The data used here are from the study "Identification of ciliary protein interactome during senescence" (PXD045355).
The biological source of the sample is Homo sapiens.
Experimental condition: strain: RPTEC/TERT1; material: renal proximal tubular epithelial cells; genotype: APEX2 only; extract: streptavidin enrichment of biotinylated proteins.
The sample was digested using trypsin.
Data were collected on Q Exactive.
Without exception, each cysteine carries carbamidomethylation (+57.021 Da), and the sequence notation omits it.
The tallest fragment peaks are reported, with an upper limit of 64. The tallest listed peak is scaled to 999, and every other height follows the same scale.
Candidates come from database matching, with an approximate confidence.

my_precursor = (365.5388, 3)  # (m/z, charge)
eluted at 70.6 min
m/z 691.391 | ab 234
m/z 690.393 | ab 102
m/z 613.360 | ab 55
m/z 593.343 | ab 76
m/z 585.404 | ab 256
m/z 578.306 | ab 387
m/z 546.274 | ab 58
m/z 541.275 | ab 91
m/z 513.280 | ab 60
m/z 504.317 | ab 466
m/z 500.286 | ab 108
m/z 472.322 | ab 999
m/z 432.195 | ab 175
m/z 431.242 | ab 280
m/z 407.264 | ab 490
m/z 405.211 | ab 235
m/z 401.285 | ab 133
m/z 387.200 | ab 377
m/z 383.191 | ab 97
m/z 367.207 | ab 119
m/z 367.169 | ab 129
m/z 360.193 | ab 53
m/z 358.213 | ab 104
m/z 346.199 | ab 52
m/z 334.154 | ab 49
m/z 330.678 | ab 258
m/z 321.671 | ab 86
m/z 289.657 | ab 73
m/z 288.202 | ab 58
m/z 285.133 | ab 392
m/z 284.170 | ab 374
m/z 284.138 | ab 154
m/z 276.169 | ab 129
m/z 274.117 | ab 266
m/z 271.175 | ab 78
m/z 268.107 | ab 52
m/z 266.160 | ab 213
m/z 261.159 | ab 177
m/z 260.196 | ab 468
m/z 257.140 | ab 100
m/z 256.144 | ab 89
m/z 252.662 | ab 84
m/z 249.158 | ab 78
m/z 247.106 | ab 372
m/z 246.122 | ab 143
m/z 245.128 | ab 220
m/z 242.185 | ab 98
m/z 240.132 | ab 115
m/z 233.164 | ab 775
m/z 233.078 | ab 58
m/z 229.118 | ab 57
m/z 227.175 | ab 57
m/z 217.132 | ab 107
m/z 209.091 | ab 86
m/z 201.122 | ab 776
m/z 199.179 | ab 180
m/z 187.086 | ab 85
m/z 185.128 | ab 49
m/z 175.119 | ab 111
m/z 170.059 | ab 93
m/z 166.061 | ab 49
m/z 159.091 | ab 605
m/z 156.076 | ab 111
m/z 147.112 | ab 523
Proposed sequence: FKEPWFLK
Confidence: confident
Elemental formula: C57H79N11O11
Monoisotopic mass: 1093.5961 Da
Bonds covered: 6 of 7
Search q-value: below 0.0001
Precursor neutral mass: 1093.595 Da
Peak annotations:
y(1)	147.112
y(2)	260.196
y(3)	407.264
y(4)	593.343
y(5)	690.393
b(2)	276.169
b(3)	405.211
y(2)-H2O	242.185
b(3)-H2O	387.200
int. KEPW	541.275
imm W	159.091